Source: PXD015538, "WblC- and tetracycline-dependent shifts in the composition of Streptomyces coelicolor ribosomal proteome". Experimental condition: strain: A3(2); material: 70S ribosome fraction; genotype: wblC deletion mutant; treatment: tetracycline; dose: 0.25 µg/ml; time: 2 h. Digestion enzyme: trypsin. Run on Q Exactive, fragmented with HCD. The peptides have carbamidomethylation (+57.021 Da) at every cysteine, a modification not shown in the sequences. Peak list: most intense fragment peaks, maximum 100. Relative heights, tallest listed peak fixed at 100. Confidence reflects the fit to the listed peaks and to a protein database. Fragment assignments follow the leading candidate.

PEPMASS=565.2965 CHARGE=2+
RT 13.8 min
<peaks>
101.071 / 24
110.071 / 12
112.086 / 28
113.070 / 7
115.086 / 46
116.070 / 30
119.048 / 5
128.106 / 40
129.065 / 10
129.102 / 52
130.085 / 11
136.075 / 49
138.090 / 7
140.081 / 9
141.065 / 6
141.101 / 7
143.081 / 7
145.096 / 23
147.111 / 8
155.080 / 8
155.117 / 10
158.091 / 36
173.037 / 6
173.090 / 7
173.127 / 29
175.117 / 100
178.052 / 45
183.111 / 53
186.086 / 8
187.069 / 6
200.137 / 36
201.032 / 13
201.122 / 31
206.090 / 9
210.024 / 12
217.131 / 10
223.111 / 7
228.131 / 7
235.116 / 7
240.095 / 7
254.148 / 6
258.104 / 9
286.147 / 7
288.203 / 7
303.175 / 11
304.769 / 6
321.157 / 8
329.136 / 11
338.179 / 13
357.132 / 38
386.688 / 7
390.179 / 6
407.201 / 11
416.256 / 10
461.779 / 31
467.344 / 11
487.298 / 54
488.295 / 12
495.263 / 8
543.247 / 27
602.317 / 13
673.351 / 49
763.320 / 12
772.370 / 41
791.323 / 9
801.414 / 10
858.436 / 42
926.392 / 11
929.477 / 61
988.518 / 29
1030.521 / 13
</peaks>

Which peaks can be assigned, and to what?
{"imm. Q": 101.071, "imm. R-NH3": 112.086, "y1-NH3": 158.091, "a2": 173.127, "y1": 175.117, "b2-H2O": 183.111, "b2": 201.122, "b3-H2O": 254.148, "int. ADA": 258.104, "y2-NH3": 286.147, "y2": 303.175, "y3": 416.256, "y4": 487.298, "y5": 602.317, "y6": 673.351, "y7": 801.414, "y8": 858.436, "y9": 929.477, "y10": 1030.521}

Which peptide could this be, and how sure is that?
VTAGQADALQR - secure

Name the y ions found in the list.
y1, y2, y3, y4, y5, y6, y7, y8, y9 and y10.

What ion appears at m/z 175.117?
The peak at m/z 175.117 belongs to y1, i.e. the last residue (R), charge 1+.

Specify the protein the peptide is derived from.
tRNA (guanine-N(7)-)-methyltransferase (trmB, Q9F305), residues 53 to 63.